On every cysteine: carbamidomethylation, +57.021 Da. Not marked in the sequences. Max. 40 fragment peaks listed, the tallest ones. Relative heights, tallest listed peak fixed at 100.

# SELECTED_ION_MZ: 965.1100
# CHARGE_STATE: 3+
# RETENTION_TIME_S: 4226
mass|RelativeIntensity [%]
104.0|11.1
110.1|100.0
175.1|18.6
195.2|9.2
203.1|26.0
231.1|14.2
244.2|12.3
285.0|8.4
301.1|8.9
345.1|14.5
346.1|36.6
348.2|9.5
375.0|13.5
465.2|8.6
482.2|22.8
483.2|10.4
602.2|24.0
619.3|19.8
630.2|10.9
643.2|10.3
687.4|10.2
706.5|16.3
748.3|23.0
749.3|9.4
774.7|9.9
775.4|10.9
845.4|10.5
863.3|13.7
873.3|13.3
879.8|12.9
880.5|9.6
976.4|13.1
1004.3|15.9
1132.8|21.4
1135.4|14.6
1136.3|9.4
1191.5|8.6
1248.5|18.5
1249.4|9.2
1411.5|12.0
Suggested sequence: MVDFHGWMMPLHYGSQLDEHHAVR
ID confidence: 99%
Mods: none; Formula: C129H185N37O34S3; Intensity explained: 83%; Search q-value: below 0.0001; Measured neutral mass: 2892.308 Da; Residues the ladder does not order: M1-V2, F4-H5, G6-W7, P10-L11, S15-Q16, A22-V23
Peak annotations:
y1	175.1
y3	345.1
y4	482.2
y5	619.3
y6	748.3
y7	863.3
y8	976.4
y10	1191.5
y11	1248.5
y12	1411.5
y12 2+	706.5
y13 2+	774.7
y15 2+	879.8
y19 2+	1132.8
b2	231.1
b3	346.1
b5	630.2
b7	873.3
b8	1004.3
b9	1135.4
y7-H2O	845.4
a2	203.1
y4-NH3 or a4	465.2
y5-NH3 or a5	602.2
M immonium	104.0
H immonium	110.1
y6 isotope	749.3
b9 isotope	1136.3
y11 isotope	1249.4

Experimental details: The material is from Salmonella phage SPN3US. Conditions of this sample: material: cells; medium: M9CA medium with glucose. Digestion: trypsin. Data were collected on Orbitrap Fusion Lumos. Low-resolution MS/MS; allow 0.5 m/z on fragment masses.